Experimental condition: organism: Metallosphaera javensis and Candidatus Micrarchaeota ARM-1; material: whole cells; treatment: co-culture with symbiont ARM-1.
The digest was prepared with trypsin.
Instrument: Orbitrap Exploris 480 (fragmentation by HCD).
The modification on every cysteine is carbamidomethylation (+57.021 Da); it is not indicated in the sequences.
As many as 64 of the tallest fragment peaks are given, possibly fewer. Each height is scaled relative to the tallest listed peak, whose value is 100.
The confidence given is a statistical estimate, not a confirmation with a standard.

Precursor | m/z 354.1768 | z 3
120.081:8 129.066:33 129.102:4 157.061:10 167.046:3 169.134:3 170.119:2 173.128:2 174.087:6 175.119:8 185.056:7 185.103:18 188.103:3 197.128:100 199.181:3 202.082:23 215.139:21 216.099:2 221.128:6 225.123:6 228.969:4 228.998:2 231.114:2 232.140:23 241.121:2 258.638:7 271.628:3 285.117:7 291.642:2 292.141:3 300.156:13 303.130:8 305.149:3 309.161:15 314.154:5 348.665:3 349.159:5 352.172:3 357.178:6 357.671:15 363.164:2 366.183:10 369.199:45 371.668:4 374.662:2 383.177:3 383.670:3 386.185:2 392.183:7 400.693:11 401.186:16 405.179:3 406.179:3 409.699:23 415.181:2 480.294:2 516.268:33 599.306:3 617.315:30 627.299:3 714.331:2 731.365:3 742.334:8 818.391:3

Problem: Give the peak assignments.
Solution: 369.20 is y3 | 516.27 is y4 | 617.32 is y5 | 409.70 is y7^2 | 202.08 is internal-SN | 232.14 is y2 | 215.14 is a2 | 185.10 is y3^2 | 401.19 is y7-17^2 | 309.16 is y5^2 | 357.67 is y6-17^2 | 300.16 is y5-18^2 | 400.69 is y7-18^2 | 366.18 is y6^2 | 303.13 is internal-SNT | 175.12 is y1 | 120.08 is imm. F | 258.64 is y4^2 | 174.09 is internal-SN-28 | 225.12 is b2-18 | 357.18 is y6-18^2 | 188.10 is internal-NT-28 | 731.37 is y6 | 818.39 is y7 | 599.31 is y5-18 | 352.17 is y3-17 | 216.10 is internal-NT | 714.33 is y6-17 | 363.16 is internal-NTF | 386.19 is internal-TFH

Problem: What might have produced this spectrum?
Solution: EISNTFHGR (prob. 99%)

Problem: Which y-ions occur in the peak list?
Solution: y1, y2, y3, y4, y5, y6 and y7.

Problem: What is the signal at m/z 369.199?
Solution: Identity of m/z 369.199: y3 - the last 3 residues (HGR), charge 1+.

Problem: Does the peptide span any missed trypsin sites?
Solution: No site was missed.